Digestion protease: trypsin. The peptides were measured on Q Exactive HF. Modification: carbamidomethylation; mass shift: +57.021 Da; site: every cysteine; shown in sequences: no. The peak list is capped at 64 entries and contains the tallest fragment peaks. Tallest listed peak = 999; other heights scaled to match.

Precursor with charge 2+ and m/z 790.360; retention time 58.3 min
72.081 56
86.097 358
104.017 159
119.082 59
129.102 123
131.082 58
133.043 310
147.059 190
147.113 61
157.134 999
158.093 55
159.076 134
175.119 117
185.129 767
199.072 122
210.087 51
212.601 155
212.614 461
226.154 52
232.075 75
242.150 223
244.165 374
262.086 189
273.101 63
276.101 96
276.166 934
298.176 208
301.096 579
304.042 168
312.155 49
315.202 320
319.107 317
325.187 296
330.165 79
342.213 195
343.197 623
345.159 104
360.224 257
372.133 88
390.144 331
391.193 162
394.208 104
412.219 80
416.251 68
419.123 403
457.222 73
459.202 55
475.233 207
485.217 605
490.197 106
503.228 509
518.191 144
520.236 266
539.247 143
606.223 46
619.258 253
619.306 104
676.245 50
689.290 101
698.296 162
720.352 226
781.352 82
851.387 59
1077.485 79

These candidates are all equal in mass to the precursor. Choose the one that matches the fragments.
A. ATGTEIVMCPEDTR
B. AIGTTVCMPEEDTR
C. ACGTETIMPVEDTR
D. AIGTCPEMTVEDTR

Which one? D, AIGTCPEMTVEDTR. Matched ions (b and y): 4 for A, 9 for B, 7 for C and 15 for D.

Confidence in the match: 99%
Ion assignments: 157.134: a2 | 276.166: y2 | 185.129: b2 | 343.197: b4 | 485.217: b5-H2O | 301.096: internal-GTC-H2O | 503.228: b5 | 86.097: Imm-L/I | 315.202: a4 | 319.107: internal-GTC | 133.043: Imm-C(cam) | 325.187: b4-H2O | 520.236: y4 | 619.258: y10²⁺ | 720.352: y6 | 242.150: b3 | 475.233: a5 | 262.086: internal-TC | 698.296: y12²⁺ | 391.193: y3 | 539.247: y9²⁺ | 159.076: internal-GT | 175.119: y1 | 619.306: y5 | 689.290: y12-H2O²⁺ | 781.352: precursor-H2O²⁺ | 330.165: internal-TVE | 1077.485: y9 | 851.387: y7 | 131.082: internal-GT-CO | 72.081: Imm-V | 158.093: y1-NH3 | 312.155: internal-TVE-H2O